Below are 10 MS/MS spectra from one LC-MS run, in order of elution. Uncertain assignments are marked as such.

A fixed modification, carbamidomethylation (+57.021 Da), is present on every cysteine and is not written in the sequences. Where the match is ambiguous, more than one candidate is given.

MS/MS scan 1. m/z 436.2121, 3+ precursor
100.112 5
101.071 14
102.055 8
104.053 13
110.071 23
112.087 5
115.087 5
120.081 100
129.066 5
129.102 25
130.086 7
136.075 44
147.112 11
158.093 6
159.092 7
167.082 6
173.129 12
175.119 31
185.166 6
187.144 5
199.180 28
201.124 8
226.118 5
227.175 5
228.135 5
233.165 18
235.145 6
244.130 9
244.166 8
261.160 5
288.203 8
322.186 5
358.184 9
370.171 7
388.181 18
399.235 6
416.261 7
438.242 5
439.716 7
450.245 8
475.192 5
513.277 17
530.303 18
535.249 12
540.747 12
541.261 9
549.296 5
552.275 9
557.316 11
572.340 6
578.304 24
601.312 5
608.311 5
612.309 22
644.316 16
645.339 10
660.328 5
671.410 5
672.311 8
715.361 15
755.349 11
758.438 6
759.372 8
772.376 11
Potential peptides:
1. KDSGFQMN(-17.03)QLR (possible, 45%)
2. KDSGFQ(-17.03)MNQLR (unlikely, 25%)
Peak identities (first sequence): 101.07 imm. Q; 104.05 imm. M; 112.09 imm. R-NH3; 120.08 imm. F; 158.09 y1-NH3; 175.12 y1; 226.12 b2-H2O; 244.13 b2; 288.20 y2; 370.17 b4-H2O; 388.18 b4; 399.24 y3-NH3; 416.26 y3; 513.28 y4; 535.25 b5; 644.32 y5; 755.35 y6-NH3; 772.38 y6

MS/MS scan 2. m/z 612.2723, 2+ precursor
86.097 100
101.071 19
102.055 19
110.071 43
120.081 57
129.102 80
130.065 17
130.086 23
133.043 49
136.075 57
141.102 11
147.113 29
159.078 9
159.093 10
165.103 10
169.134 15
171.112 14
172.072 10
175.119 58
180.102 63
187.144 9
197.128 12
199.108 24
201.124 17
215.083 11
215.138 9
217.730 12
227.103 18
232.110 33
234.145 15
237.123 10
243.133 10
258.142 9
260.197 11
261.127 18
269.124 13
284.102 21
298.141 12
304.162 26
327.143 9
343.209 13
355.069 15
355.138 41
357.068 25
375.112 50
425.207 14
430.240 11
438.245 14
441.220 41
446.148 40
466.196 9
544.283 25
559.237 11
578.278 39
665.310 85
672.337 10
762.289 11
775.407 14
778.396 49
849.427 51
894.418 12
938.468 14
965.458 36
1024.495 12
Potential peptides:
1. (+27.99)-WCALSHHER (probable, 90%)
Peak identities: 86.10 imm. L/I; 102.06 imm. E; 110.07 imm. H; 133.04 imm. C(cam); 159.09 imm. W; 175.12 y1; 215.08 b1; 304.16 y2; 375.11 b2; 441.22 y3; 446.15 b3; 559.24 b4; 578.28 y4; 665.31 y5; 778.40 y6; 849.43 y7

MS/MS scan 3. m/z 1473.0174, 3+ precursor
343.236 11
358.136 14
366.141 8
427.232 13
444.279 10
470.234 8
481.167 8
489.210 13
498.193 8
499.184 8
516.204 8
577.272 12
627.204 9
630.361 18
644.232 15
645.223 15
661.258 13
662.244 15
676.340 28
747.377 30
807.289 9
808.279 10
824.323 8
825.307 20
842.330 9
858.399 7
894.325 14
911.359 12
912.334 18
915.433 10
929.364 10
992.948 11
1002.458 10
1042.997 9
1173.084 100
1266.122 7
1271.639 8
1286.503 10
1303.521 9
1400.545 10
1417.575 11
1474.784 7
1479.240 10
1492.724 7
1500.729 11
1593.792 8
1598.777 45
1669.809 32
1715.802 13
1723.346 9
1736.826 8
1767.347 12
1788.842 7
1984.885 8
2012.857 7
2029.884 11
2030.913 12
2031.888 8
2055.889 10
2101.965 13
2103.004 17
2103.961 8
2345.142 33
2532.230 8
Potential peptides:
1. NNEGTYYSPNYNPQSR(+0.98)SVPPSASHVAPTETFTYEWTVPK (likely, 75%)
2. NNEGTYYSPNYNPQ(+0.98)SRSVPPSASHVAPTETFTYEWTVPK (unlikely, 10%)
Peak identities (first sequence): 343.24 y3; 358.14 b3; 444.28 y4; 470.23 internal PQSR(+0.98); 489.21 internal PNYN; 498.19 b5-H2O; 499.18 b5-NH3; 516.20 b5; 577.27 internal PPSASH; 630.36 y5; 661.26 b6-H2O; 662.24 b6-NH3; 824.32 b7-H2O; 825.31 b7-NH3; 842.33 b7; 911.36 b8-H2O; 912.33 b8-NH3; 929.36 b8; 1173.08 y21 2+; 1266.12 y23 2+; 1271.64 y10; 1286.50 b11-NH3; 1303.52 b11; 1400.55 b12-NH3; 1417.58 b12; 1500.73 y27 2+; 1598.78 y13; 1669.81 y14; 2055.89 b18-NH3; 2345.14 y21

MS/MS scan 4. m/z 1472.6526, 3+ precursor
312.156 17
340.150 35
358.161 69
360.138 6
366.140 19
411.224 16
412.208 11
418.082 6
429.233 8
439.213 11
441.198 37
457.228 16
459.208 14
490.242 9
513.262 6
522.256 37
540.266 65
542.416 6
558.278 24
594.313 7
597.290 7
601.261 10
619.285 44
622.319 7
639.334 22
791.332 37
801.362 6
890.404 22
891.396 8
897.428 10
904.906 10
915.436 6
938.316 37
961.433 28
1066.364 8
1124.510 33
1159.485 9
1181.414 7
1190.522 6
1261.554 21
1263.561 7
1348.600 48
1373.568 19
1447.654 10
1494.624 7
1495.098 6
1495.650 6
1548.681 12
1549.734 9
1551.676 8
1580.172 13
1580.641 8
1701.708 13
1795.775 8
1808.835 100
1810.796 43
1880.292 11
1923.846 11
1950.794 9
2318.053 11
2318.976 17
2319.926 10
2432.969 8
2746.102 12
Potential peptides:
1. EEVVTVGNSVNEGLN(+0.98)QPTDDSCFDPYTVSHYAVGDEWER (possible, 60%)
2. EEVVTVGNSVNEGLNQ(+0.98)PTDDSCFDPYTVSHYAVGDEWER (unlikely, 15%)
3. EEVVTVGNSVN(+0.98)EGLNQPTDDSCFDPYTVSHYAVGDEWER (unlikely, 5%)
Peak identities (first sequence): 340.15 b3-H2O; 358.16 b3; 429.23 a4; 439.21 b4-H2O; 457.23 b4; 490.24 y3; 540.27 b5-H2O; 558.28 b5; 601.26 y4-H2O; 619.29 y4; 639.33 b6-H2O; 791.33 y6; 890.40 y7; 897.43 b9-H2O; 904.91 y15 2+; 915.44 b9; 961.43 y8; 1124.51 y9; 1159.49 y19 2+; 1261.55 y10; 1348.60 y11; 1373.57 y23 2+; 1447.65 y12; 1495.10 y25 2+; 1548.68 y13; 1551.68 y26 2+; 1580.17 y27 2+; 1701.71 y29 2+; 1808.84 y15; 1880.29 y33 2+; 1923.85 y16; 2432.97 y20; 2746.10 y23

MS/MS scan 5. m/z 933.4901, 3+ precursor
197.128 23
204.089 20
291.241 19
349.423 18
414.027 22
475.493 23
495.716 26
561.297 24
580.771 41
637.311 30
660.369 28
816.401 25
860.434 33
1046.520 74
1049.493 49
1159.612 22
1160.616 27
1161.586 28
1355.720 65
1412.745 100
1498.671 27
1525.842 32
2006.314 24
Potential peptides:
1. (+26.02)-ERGPEEEHLGILGPVIWAEVGDTIR (unlikely, 25%)
Peak identities: 197.13 internal PV; 495.72 b8 2+; 561.30 y5; 580.77 b10 2+; 637.31 b11 2+; 660.37 y6; 860.43 y8; 1046.52 y9; 1159.61 y10; 1160.62 y10 iso1; 1355.72 y12; 1412.75 y13; 1525.84 y14

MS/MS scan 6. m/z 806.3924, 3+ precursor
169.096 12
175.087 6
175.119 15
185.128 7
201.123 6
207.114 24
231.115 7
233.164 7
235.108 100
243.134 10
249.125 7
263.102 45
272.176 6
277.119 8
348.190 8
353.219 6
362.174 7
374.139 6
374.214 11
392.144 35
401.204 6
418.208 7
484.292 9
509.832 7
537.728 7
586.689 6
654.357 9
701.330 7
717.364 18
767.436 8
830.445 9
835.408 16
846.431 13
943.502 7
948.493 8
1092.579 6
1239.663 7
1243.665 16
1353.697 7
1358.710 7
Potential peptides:
1. DFEFWLSEAETLLAM(+15.99)KDQAR at M+1 (probable, 90%)
Peak identities: 175.12 y1; 185.13 internal LA; 201.12 internal LS; 235.11 a2; 249.13 internal FE-CO; 263.10 b2; 277.12 internal FE; 374.21 y3; 392.14 b3; 401.20 internal LSEA; 418.21 y7 2+; 835.41 y7; 846.43 y15 2+; 948.49 y8

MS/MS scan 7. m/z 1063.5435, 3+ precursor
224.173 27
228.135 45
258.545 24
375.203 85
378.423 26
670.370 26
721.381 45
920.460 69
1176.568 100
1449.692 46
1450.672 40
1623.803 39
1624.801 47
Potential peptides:
1. NIFLSPLSISTAFSM(+15.99)LCLGAQDSTLDEIK at M+1 (possible, 55%)
Peak identities: 228.14 b2; 375.20 b3; 920.46 y8; 1176.57 y11; 1449.69 y13

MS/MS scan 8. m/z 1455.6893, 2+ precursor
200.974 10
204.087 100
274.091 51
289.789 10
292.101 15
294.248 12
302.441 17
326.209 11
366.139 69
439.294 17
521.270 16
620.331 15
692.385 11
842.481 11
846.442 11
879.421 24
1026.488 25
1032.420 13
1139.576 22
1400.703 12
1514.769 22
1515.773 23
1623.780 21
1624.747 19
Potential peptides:
1. ILEDM(+15.99)QEEDYLNFILFSGDVSTWK at M+2 (possible, 55%)
Peak identities: 521.27 y4; 620.33 y5; 879.42 y8; 1026.49 y9; 1139.58 y10

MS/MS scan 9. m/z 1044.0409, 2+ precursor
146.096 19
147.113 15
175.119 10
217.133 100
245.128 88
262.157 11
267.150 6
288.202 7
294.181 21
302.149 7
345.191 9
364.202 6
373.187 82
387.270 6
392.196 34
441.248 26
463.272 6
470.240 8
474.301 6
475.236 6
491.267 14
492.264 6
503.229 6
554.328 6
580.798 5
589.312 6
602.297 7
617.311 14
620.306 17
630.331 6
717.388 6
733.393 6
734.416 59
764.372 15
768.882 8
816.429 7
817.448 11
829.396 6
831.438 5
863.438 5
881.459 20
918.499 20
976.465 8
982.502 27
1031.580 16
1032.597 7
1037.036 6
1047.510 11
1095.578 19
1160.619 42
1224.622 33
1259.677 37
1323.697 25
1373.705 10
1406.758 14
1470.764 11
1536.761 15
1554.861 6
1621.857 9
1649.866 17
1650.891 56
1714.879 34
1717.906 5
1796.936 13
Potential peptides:
1. (+26.02)-AFQPFFVELTM(+15.99)PYSVIR (probable, 90%)
Peak identities: 175.12 y1; 217.13 a2; 245.13 b2; 288.20 y2; 345.19 a3; 373.19 b3; 387.27 y3; 392.20 internal PFF; 470.24 b4; 474.30 y4; 491.27 internal PFFV; 589.31 a5; 617.31 b5; 620.31 internal PFFVE; 717.39 y6-NH3; 733.39 internal PFFVEL; 734.42 y6; 764.37 b6; 863.44 b7; 881.46 y7; 918.50 y8-CH4SO; 982.50 y8; 1031.58 y9-CH4SO; 1095.58 y9; 1224.62 y10; 1323.70 y11; 1406.76 y12-CH4SO; 1470.76 y12; 1650.89 y14-CH4SO; 1714.88 y14

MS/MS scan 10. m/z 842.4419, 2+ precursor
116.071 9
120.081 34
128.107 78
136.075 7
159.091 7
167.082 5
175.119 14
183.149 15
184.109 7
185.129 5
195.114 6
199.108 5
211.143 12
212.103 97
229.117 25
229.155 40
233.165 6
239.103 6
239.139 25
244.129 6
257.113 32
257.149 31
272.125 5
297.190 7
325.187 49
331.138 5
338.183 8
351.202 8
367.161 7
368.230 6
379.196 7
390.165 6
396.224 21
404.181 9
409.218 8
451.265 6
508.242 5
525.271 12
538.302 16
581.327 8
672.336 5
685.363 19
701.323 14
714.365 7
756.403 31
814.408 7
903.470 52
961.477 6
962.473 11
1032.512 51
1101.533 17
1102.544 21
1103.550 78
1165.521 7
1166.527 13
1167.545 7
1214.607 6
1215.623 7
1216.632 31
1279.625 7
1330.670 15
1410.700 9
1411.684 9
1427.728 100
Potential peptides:
1. (+42.01)-ITPNLAEFAFSLYR (likely, 80%)
Peak identities: 120.08 imm. F; 128.11 a1; 136.08 imm. Y; 175.12 y1; 184.11 internal PN-CO; 185.13 internal LA; 199.11 internal TP; 212.10 internal PN; 229.16 a2; 239.14 b2-H2O; 257.15 b2; 325.19 internal PNL; 338.18 y2; 396.22 internal PNLA; 451.27 y3; 508.24 y8-NH3 2+; 538.30 y4; 581.33 b5; 672.34 internal PNLAEF; 685.36 y5; 714.37 y12 2+; 756.40 y6; 903.47 y7; 1032.51 y8; 1103.55 y9; 1216.63 y10; 1330.67 y11; 1410.70 y12-NH3; 1427.73 y12

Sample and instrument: Sample source (organism): Homo sapiens. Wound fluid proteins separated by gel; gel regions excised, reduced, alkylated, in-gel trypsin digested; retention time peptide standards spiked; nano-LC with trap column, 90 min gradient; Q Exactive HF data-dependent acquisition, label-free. Sample conditions: material: wound fluid; clinical group: fingertip amputation wound; treatment: silicone finger cap. Digestion enzyme: trypsin. Source instrument: Q Exactive HF.